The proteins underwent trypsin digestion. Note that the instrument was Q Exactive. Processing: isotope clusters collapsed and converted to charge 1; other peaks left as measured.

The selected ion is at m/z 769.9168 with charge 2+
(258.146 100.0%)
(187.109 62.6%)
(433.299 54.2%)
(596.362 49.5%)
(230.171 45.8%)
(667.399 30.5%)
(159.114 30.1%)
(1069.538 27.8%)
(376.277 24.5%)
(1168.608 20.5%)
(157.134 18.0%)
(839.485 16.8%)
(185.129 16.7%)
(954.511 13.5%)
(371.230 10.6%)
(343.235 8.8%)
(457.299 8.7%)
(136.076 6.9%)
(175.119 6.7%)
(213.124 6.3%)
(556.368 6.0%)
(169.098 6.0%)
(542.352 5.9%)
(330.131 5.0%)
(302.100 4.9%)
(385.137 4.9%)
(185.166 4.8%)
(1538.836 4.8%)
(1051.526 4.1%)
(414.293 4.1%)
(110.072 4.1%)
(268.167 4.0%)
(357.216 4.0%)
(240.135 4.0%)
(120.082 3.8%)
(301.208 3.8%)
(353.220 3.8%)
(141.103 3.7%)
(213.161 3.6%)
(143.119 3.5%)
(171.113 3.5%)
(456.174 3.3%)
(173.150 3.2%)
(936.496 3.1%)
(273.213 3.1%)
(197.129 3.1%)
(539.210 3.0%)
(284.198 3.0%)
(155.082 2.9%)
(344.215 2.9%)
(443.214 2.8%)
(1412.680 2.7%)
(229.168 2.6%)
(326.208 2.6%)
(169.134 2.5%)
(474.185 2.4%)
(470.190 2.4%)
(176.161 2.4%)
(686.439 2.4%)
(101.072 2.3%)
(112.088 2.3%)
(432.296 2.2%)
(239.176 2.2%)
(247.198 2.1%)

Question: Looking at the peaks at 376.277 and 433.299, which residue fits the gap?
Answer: With a residue mass of 57.021, glycine (G) matches the gap of 57.022.

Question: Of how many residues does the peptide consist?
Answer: 13 residues.

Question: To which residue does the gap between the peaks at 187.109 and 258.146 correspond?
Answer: The separation is 71.037, consistent with alanine (A) at residue mass 71.037.

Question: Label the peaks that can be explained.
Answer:
y1 +K[+229.1629]: 376.277
y2 +G: 433.299
y3 +Y: 596.362
y4 +A: 667.399
y6 +AT: 839.485
y7 +D: 954.511
y8 +D: 1069.538
y9 +V: 1168.608
b2 +SV: 187.109
b3 +A: 258.146
b4 +I: 371.230
y7-H2O: 936.496
y8-H2O: 1051.526
b2-H2O: 169.098
b3-H2O: 240.135
b4-H2O: 353.220
a2: 159.114
a4: 343.235
parent: 1538.836
VA-CO internal: 143.119
AI-CO internal: 157.134
VA internal: 171.113
AI internal: 185.129
IV-CO internal: 185.166
IV internal: 213.161
VAI internal: 284.198
DDA internal: 302.100
VDD internal: 330.131
IVDD internal: 443.214
Imm-Y: 136.076
intact tag: 230.171

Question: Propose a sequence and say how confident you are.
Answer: SVAIVDDATAYGK[+229.1629] (confidence 99%)

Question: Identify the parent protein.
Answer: ABC-type transporter, periplasmic component: HAAT family (livK2, Q0K7B6), residues 190 to 202.

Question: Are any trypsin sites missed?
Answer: Zero.